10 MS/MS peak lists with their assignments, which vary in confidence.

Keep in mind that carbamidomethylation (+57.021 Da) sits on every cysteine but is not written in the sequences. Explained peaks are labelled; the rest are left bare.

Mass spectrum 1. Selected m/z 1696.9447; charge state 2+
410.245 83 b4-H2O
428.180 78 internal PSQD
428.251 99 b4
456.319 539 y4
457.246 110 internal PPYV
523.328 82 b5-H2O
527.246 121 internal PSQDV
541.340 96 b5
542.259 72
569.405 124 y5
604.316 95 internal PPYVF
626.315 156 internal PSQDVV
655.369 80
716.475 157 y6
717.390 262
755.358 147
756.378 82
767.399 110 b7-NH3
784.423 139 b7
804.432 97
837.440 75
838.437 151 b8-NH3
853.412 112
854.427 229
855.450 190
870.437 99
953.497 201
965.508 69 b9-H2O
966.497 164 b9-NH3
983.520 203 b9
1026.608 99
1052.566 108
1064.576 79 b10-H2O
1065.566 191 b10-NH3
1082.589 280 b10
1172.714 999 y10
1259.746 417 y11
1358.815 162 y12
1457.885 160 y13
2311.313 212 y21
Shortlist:
#1 IVNTLNEAQVPSQDVVEVVVSPPYVFLPLVK, very likely
Molecular formula: C158H254N36O46 | Intensity explained: 73%

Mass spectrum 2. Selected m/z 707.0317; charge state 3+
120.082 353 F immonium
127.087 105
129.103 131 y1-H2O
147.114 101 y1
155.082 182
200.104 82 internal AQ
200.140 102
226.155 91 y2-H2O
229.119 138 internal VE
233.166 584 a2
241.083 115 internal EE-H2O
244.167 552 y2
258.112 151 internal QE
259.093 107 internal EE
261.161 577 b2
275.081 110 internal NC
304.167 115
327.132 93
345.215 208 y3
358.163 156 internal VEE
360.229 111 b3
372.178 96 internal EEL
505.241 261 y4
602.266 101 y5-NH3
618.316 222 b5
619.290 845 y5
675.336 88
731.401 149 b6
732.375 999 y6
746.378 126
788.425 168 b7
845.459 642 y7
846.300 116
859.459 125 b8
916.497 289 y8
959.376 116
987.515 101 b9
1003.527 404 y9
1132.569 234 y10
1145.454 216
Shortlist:
#1 IFVEELGAQESALLNCTPK, near certain
Molecular formula: C93H151N23O31S | Intensity explained: 87%

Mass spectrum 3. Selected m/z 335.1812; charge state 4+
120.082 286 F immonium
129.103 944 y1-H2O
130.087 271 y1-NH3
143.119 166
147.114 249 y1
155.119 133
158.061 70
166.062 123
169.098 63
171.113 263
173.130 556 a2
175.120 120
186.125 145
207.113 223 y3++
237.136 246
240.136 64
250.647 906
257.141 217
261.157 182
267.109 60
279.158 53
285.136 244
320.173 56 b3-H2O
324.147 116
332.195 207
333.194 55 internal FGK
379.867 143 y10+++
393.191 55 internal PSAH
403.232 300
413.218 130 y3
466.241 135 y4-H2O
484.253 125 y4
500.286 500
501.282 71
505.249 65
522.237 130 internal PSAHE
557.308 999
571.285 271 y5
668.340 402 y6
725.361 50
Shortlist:
#1 TVHFGKPSAHEK, near certain
Molecular formula: C60H92N18O17 | Intensity explained: 43%

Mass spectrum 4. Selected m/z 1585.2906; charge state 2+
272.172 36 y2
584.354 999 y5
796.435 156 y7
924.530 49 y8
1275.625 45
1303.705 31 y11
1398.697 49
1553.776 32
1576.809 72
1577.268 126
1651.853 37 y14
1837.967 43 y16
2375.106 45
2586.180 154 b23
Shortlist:
#1 ASTDFVGLNYYTSVFSNHLEKPDPSKPR, very likely
Molecular formula: C143H213N37O45 | Intensity explained: 80%

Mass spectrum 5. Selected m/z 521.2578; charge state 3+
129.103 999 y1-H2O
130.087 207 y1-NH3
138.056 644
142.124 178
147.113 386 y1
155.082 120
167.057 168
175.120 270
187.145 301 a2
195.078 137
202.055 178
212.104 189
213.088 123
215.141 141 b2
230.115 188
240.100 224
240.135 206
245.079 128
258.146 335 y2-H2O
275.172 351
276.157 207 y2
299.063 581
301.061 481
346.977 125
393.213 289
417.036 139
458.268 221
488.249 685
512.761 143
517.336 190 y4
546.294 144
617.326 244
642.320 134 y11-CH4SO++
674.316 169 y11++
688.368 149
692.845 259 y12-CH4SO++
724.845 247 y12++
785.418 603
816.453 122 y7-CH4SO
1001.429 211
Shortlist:
#1 ITNSEHM(+15.99)TDLKEK, very likely
Molecular formula: C64H108N18O25S | Intensity explained: 34%

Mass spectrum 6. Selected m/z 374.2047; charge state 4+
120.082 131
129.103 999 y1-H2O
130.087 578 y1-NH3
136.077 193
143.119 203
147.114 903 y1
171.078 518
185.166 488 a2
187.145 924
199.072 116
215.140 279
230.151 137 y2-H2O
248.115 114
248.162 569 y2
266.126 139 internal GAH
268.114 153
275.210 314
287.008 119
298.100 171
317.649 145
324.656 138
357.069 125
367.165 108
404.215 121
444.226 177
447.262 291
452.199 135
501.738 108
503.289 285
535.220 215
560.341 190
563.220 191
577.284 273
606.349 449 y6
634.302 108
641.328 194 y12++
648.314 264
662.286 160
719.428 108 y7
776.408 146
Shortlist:
#1 LVGAHCHLGSTITK, very likely
Molecular formula: C64H108N20O19S | Intensity explained: 42%

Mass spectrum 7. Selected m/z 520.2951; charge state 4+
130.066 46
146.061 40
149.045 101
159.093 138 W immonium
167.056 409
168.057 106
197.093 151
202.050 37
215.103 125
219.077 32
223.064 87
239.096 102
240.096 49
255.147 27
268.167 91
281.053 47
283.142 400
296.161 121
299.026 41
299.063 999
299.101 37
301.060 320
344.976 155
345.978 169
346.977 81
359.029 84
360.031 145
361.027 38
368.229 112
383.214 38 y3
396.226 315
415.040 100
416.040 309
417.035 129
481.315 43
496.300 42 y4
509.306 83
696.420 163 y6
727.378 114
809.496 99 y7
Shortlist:
#1 EKDGIWAVLAWLSILAHR, toss-up

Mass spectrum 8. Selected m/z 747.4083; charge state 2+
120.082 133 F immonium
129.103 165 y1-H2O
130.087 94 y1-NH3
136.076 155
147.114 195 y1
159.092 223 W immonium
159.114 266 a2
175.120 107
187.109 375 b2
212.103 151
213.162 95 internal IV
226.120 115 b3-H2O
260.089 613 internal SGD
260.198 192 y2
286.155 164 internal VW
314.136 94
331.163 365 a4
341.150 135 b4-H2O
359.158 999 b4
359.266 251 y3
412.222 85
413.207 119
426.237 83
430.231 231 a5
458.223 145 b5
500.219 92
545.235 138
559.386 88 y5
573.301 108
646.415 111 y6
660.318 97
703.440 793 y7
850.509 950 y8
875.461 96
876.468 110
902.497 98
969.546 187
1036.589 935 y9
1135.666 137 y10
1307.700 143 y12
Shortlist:
#1 VSGDVWFGSSIVLK, near certain
Molecular formula: C70H108N16O20 | Intensity explained: 82%

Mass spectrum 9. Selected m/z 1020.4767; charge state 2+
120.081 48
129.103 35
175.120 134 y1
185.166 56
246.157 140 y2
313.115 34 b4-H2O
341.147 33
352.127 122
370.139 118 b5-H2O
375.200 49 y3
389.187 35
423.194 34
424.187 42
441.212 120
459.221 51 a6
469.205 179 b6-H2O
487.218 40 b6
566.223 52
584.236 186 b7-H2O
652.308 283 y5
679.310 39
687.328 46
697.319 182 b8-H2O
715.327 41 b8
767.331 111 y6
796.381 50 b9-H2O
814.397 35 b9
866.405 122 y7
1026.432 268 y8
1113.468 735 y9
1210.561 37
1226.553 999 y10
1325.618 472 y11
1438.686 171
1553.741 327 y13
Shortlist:
#1 EGGSGVDLVLSCVDNYEAR, near certain
Molecular formula: C84H134N24O33S | Intensity explained: 84%

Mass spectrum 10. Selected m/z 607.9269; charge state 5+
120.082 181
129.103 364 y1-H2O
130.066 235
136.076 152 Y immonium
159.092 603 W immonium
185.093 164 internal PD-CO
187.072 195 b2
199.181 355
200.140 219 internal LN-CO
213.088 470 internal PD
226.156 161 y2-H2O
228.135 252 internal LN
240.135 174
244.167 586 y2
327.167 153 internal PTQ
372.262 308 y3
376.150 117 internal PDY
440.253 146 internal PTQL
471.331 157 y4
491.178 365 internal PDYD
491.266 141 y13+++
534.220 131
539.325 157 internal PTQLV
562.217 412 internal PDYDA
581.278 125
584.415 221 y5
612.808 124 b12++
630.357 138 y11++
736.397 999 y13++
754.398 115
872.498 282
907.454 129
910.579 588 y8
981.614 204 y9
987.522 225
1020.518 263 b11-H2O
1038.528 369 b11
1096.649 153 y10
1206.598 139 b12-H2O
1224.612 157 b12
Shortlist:
#1 EGVSTAVSHGLWLNIPDYDAPTQLVKPK, very likely
Molecular formula: C138H215N35O42 | Intensity explained: 81%

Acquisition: Species: Arabidopsis thaliana. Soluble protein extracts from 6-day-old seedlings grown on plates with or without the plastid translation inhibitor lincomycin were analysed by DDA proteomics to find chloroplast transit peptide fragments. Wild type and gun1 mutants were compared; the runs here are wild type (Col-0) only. Proteins were subjected to digestion with trypsin. Data were collected on Q Exactive.